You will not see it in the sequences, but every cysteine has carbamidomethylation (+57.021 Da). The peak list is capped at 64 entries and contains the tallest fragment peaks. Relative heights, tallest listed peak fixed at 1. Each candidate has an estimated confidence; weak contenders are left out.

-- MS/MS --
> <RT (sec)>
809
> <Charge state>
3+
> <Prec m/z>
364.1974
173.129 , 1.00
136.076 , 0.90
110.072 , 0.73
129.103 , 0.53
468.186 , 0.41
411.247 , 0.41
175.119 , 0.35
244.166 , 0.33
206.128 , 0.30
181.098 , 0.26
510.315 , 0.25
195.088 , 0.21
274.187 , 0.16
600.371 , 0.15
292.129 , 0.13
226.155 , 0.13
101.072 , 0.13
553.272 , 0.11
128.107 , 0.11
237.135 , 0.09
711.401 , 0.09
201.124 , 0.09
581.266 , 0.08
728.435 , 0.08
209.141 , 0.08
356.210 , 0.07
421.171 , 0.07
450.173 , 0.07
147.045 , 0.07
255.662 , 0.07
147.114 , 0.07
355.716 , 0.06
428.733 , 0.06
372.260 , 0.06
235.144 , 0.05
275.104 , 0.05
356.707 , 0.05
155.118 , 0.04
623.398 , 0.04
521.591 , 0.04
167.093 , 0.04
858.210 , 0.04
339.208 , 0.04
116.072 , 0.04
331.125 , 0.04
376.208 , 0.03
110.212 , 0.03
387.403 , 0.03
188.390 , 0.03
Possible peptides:
1) HGGTDIVHVR (0.99)
Chemical formula: C46H75N17O14 | Mass error: +2.2 ppm | Bond coverage: 6 of 9 | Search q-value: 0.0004 | Protein: LOW QUALITY PROTEIN: complement C3 (LOC106586139, A0A1S3PMF1) | Organism: Salmo salar | Neutral mass: 1089.570 Da
Matched peaks:
* 110.072 = H immonium
* 167.093 = a2
* 175.119 = y1
* 195.088 = b2
* 206.128 = y3^2
* 255.662 = y4^2
* 274.187 = y2
* 331.125 = int. GGTD
* 411.247 = y3
* 450.173 = b5-H2O
* 468.186 = b5
* 510.315 = y4
* 553.272 = a6
* 581.266 = b6
* 623.398 = y5

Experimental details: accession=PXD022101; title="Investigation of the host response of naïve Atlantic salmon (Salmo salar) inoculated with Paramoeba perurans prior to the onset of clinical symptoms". The sample originates from Salmo salar. Proteins were subjected to digestion with trypsin. Data were collected with HCD fragmentation on Q Exactive.